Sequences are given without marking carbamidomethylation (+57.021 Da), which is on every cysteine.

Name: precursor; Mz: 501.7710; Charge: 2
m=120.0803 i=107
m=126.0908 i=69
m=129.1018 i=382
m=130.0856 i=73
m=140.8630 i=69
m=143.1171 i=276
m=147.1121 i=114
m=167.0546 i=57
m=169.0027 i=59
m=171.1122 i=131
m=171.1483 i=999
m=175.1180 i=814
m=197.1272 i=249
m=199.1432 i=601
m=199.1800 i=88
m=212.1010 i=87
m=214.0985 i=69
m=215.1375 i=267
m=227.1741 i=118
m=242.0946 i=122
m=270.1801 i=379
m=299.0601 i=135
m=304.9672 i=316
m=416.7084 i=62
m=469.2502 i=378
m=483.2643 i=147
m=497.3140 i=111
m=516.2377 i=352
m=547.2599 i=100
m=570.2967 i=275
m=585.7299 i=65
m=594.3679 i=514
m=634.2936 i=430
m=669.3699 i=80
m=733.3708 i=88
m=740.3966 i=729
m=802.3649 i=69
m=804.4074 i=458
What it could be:
- VVAVSPQM(ox)R, 0.99
Calculated mass: 1001.5328 Da; Intensity explained: 57%; Backbone bonds with an ion: 5 of 8; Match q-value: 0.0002; Source protein: Transformation/transcription domain-associated protein (Trrap, Q80YV3); Location: 2280-2288
Peak assignments:
143.1171	int. VA-CO
171.1122	int. VA
171.1483	a2+
175.1180	y1+
199.1432	b2+
270.1801	b3+
483.2643	y4-CH4SO+
547.2599	y4+
570.2967	y5-CH4SO+
634.2936	y5+
733.3708	y6+
740.3966	y7-CH4SO+
804.4074	y7+

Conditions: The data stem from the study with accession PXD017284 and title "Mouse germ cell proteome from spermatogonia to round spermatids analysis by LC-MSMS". Material from Mus musculus was analysed. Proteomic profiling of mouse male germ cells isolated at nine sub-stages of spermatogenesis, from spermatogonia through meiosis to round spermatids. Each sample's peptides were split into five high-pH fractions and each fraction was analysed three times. Sample conditions: material: male germ cells; fraction: fraction 5. The proteins had been digested by trypsin. How were the spectra acquired? On Q Exactive HF, using HCD.